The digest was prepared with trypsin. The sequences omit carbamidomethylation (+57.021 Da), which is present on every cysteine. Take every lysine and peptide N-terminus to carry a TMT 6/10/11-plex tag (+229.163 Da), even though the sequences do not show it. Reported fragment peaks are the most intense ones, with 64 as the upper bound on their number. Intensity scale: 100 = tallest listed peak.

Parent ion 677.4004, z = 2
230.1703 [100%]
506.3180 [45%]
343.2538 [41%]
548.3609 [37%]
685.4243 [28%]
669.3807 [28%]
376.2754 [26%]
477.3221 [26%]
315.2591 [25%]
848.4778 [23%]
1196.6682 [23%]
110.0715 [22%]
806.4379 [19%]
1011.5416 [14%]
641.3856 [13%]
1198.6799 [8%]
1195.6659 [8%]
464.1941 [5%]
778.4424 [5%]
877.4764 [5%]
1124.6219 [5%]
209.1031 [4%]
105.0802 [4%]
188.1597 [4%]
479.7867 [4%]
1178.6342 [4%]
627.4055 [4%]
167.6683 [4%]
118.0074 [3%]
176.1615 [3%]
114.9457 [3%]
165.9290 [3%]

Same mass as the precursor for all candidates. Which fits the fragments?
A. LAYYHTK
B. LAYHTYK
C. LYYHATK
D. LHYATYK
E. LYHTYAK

C
Count the b and y ions that match: 5 for A, 3 for B, 11 for C, 3 for D and 5 for E.

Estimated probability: 0.99
Explained peaks: 110.0715 (Imm-H), 209.1031 (int HA), 230.1703 (whole tag), 315.2591 (a1), 343.2538 (b1), 376.2754 (y1), 464.1941 (int YYH), 477.3221 (y2), 506.3180 (b2), 548.3609 (y3), 641.3856 (a3), 669.3807 (b3), 685.4243 (y4), 778.4424 (a4), 806.4379 (b4), 848.4778 (y5), 877.4764 (b5), 1011.5416 (y6)